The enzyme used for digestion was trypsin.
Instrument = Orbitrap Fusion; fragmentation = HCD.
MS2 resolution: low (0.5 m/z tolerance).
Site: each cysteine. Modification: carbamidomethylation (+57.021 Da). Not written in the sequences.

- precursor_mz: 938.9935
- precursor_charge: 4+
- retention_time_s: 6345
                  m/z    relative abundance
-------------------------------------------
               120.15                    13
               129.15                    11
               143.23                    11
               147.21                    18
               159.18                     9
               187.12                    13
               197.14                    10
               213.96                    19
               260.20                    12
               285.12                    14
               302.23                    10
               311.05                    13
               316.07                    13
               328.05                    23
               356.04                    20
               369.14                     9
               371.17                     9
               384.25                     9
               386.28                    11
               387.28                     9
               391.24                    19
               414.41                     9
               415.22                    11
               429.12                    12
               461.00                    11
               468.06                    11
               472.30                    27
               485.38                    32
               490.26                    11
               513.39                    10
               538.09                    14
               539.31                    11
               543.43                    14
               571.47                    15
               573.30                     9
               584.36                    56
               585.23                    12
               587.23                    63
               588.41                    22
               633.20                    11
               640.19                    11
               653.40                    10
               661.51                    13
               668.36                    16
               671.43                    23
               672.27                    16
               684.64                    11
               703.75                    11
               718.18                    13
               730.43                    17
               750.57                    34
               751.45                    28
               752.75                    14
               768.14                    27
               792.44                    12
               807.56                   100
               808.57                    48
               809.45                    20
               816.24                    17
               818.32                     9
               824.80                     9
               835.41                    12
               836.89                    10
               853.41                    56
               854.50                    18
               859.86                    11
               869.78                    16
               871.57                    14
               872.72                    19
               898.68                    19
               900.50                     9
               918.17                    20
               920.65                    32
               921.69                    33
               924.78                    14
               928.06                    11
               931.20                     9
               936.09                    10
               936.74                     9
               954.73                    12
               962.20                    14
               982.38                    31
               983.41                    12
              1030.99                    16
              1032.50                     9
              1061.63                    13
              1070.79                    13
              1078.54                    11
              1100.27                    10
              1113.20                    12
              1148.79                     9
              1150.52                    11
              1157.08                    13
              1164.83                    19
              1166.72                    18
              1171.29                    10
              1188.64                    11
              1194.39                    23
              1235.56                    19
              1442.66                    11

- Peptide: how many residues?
  The peptide has 37 residues.

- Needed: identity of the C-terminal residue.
  Lysine, symbol K.

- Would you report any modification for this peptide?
  Negative.

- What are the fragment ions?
  y1 +K (147.21) | y2 +I (260.20) | y3 +M (391.24) | y4 +V (490.26) | y5 +P (587.23) | y6 +Y (750.57) | y7 +G (807.56) | y8 +I (920.65) | y8^2 (461.00) | y10 +DE (1164.83) | y11 +A (1235.56) | y20^2 (1100.27) | b4 (285.12) | b6 +AE (485.38) | b7 +V (584.36) | b8 +S (671.43) | b10 +TV (871.57) | y1-H2O (129.15) | y4-H2O (472.30) | b8-H2O (653.40) | b10-H2O (853.41) | b2 or b4^2 (143.23) | y21^2 or y33^3 (1157.08) | immonium F (120.15) | b7 M+1 (585.23) | y5 M+1 (588.41) | y7 M+1 (808.57) | b10-H2O M+1 (854.50)

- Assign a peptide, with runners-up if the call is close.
  AAAAAEVSTVPGFLGVIESPEHAVTIADEIGYPVMIK (99%)

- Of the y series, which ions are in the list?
  y1, y2, y3, y4, y5, y6, y7, y8, y10, y11 and y20.